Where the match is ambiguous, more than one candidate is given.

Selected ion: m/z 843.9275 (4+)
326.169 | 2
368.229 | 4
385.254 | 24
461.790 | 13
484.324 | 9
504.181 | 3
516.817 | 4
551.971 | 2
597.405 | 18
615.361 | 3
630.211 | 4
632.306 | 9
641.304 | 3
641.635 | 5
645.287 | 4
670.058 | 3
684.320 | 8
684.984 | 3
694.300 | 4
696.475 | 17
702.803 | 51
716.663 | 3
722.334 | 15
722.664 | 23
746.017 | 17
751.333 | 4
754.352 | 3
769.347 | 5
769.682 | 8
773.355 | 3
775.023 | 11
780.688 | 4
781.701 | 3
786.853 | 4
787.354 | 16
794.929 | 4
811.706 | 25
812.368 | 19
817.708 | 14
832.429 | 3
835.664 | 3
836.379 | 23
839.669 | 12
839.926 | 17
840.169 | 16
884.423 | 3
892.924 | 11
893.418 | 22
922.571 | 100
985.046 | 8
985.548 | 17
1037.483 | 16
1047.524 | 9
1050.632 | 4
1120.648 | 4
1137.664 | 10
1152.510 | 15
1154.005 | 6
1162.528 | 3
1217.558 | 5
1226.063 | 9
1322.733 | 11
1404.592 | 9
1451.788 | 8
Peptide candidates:
1) RTFPLC(cam)FDDHDPAVIHENASQPEVLVPIR	confident, 99%
PTMs: carbamidomethylation on C6 | Explained intensity: 81% | Source protein: SWI/SNF-related matrix-associated actin-dependent regulator of chromatin subfamily B member 1 (SMARCB1, Q12824) | Neutral mass: 3371.681 Da | Residues whose order the peaks leave open: R1-L5, C6-D8, P22-E23, P27-R29
Fragment assignments:
| m/z | ion |
|---|---|
| 326.169 | internal PEV |
| 368.229 | y3-NH3 |
| 385.254 | y3 |
| 461.790 | y8++ |
| 484.324 | y4 |
| 516.817 | y9-H2O++ |
| 597.405 | y5 |
| 615.361 | b5 |
| 641.304 | b16+++ |
| 641.635 | b16+++ iso1 |
| 645.287 | b10++ |
| 684.320 | b17+++ |
| 694.300 | b11-NH3++ |
| 696.475 | y6 |
| 702.803 | b11++ |
| 722.334 | b18+++ |
| 722.664 | b18+++ iso1 |
| 746.017 | b19+++ |
| 751.333 | b12++ |
| 775.023 | b20+++ |
| 786.853 | b13++ |
| 794.929 | y14++ |
| 817.708 | b21+++ |
| 836.379 | b14++ |
| 839.669 | prec-NH3++++ |
| 839.926 | prec-NH3++++ iso1 |
| 840.169 | prec-NH3++++ iso2 |
| 884.423 | b15-NH3++ |
| 892.924 | b15++ |
| 893.418 | b15++ iso1 |
| 922.571 | y8 |
| 985.046 | y18++ |
| 985.548 | y18++ iso1 |
| 1037.483 | b8 |
| 1050.632 | y9 |
| 1120.648 | y10-NH3 |
| 1137.664 | y10 |
| 1152.510 | b9 |
| 1217.558 | b21-NH3++ |
| 1226.063 | b21++ |
| 1322.733 | y12 |
| 1404.592 | b11 |
| 1451.788 | y13 |

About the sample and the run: Organism of origin: Homo sapiens. Sample details: material: peripheral blood mononuclear cell nuclear extract; treatment: none (nuclear proteome); extract: nuclear extract, FASP digest; method: label-free, SAX fractionation; fraction: SAX pH 4. Cleaved with trypsin. The peptide ions were fragmented by HCD.